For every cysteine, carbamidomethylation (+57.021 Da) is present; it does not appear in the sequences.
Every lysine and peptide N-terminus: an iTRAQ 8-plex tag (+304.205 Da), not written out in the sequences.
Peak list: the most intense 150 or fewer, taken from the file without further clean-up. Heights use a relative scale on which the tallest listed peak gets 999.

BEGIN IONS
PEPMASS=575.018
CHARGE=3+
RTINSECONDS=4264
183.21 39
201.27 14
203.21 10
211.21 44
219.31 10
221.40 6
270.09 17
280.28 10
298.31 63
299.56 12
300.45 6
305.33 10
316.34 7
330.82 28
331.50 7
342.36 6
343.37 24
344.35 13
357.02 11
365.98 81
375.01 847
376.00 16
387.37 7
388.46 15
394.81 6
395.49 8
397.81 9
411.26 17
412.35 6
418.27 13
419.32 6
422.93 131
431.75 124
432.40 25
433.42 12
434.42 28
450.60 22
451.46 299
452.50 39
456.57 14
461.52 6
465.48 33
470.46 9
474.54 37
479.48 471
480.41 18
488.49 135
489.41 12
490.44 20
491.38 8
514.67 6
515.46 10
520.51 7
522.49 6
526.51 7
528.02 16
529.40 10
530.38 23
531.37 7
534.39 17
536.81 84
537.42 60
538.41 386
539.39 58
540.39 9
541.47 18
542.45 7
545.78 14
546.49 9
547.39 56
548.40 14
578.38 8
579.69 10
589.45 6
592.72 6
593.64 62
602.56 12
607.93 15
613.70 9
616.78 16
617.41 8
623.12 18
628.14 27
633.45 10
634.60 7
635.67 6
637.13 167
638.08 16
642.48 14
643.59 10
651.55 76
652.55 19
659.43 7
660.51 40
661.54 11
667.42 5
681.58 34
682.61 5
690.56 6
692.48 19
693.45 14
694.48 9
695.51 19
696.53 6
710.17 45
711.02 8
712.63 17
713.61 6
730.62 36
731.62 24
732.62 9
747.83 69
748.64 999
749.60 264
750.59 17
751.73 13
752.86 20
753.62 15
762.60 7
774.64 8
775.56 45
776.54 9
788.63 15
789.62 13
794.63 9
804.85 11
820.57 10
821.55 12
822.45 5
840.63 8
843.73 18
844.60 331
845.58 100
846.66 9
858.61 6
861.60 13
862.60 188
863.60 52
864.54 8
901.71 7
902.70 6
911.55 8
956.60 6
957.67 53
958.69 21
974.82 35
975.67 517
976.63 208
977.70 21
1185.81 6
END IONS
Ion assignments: 365.98 -> y4-H2O^2+ | 375.01 -> y4^2+ | 431.75 -> b5^2+ or y5^2+ | 451.46 -> y1 | 452.50 -> y1 iso1 | 479.48 -> b6-H2O^2+ | 488.49 -> b6^2+ | 536.81 -> b7^2+ | 538.41 -> y2 | 539.39 -> y2 iso1 | 547.39 -> b2 | 548.40 -> b2 iso1 | 593.64 -> b8^2+ | 628.14 -> b9-H2O^2+ | 637.13 -> b9^2+ | 651.55 -> y3 | 652.55 -> y3 iso1 | 660.51 -> b3 | 661.54 -> b3 iso1 | 730.62 -> y4-H2O | 748.64 -> y4 | 749.60 -> y4 iso1 | 775.56 -> b4 | 776.54 -> b4 iso1 | 844.60 -> b5-H2O or y5-NH3 | 862.60 -> b5 | 863.60 -> b5 iso1 | 957.67 -> b6-H2O | 958.69 -> b6-H2O iso1 | 975.67 -> b6 | 976.63 -> b6 iso1
First choice: ELLDSLPLSK - firm, 99%
Elemental formula: C64[13C]14H135N17[15N]2O23
Share of listed intensity explained: 75%
Protein: CDC16 cell division cycle 16 homolog (S. cerevisiae) (Cdc16, Q4V884)
Order not fixed by the main ion series: E1-L2

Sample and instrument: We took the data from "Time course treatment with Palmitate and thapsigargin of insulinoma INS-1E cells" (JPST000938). organism=Rattus rattus. Sample details: material: INS-1E insulinoma cells; strain: INS-1E. The proteins were cleaved with trypsin. MS2 spectra: CID, acquired on LTQ Orbitrap Velos. Fragment m/z values are accurate only to about 0.5.